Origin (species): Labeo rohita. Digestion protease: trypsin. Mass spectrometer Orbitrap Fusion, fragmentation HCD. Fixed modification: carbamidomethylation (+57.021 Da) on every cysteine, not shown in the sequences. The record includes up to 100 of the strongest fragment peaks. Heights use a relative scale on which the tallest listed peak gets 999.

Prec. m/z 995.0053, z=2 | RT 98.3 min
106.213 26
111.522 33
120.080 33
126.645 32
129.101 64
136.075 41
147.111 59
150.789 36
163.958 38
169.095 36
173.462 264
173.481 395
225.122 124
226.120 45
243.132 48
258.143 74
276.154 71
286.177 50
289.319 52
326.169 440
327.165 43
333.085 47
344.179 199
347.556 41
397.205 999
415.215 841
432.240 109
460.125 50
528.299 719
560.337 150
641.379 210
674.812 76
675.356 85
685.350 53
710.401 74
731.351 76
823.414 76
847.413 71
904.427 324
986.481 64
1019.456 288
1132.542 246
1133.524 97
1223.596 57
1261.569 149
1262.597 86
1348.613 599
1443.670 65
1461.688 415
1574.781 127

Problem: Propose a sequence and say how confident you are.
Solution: (+42.01)-SLTAILSEIDGGDDKGVEK
How sure: confident

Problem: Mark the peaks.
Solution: 129.101 y1-H2O | 147.111 y1 | 225.122 b2-H2O | 243.132 b2 | 258.143 y2-H2O | 276.154 y2 | 326.169 b3-H2O | 344.179 b3 | 397.205 b4-H2O | 415.215 b4 | 432.240 y4 | 528.299 b5 | 560.337 y5 | 641.379 b6 | 674.812 y13^2 | 675.356 y6 | 710.401 b7-H2O | 731.351 y14^2 | 823.414 y16^2 | 847.413 y8 | 904.427 y9 | 986.481 p-NH3^2 | 1019.456 y10 | 1132.542 y11 | 1261.569 y12 | 1348.613 y13 | 1443.670 y14-H2O | 1461.688 y14 | 1574.781 y15

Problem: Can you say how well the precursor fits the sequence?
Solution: That is an error of +0.5 ppm, since the calculated m/z is 995.0048.

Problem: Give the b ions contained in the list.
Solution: b2, b3, b4, b5 and b6.

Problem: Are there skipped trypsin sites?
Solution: The sequence shows 1: after K15.